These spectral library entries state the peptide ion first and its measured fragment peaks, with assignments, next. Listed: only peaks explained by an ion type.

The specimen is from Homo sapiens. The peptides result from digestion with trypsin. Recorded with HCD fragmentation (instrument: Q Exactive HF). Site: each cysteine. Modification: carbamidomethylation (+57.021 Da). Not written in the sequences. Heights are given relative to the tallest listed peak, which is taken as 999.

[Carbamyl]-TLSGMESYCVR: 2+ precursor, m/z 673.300
133.04,667 imm. C(cam)
136.08,328 imm. Y
145.06,162 b1
175.12,527 y1
240.13,909 b2-H2O
258.15,290 b2
274.19,109 y2
327.17,179 b3-H2O
384.19,443 b4-H2O
434.22,177 y3
597.28,242 y4
684.31,678 y5
813.36,726 y6
944.40,284 y7
1001.42,848 y8
1088.45,999 y9
Reliability: 0.90